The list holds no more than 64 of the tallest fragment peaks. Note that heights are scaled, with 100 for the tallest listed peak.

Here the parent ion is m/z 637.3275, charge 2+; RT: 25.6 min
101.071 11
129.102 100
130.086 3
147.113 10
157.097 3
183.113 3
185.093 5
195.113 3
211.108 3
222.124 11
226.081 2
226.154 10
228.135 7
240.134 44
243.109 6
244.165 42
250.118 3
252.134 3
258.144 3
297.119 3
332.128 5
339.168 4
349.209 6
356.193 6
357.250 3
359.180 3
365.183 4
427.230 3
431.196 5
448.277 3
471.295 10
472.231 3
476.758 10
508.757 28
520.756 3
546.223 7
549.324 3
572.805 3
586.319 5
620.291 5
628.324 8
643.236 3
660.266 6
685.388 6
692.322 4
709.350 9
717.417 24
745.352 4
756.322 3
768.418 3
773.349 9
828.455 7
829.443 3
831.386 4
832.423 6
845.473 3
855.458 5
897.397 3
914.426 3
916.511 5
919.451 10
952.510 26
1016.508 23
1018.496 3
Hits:
#1 EKPSM(ox)VDNLPK [confident]
PTMs: oxidation on M5 | Elemental formula: C54H92N14O19S | Monoisotopic mass: 1272.6384 Da | Mass error: +1.6 ppm | Protein match: FACT complex subunit spt16 (dre4, Q8IRG6) | Neutral mass: 1272.640 Da | Order taken from the database: none
Fragment matches:
- y1-H2O, 129.102
- y1-NH3, 130.086
- y1, 147.113
- y2-H2O, 226.154
- b2-H2O, 240.134
- y2, 244.165
- b2, 258.144
- internal-PSM(ox), 332.128
- y3, 357.250
- internal-PSM(ox)V, 431.196
- y4, 471.295
- y9-CH4SO(2+), 476.758
- y9(2+), 508.757
- internal-PSM(ox)VD, 546.223
- y10(2+), 572.805
- y5, 586.319
- prec-H2O(2+), 628.324
- internal-PSM(ox)VDN, 660.266
- y6, 685.388
- y7, 832.423
- y8-CH4SO, 855.458
- y8, 919.451
- y9-CH4SO, 952.510
- y9, 1016.508

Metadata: Species of origin: Drosophila melanogaster. Cleavage enzyme: trypsin. Instrument: Q Exactive, HCD.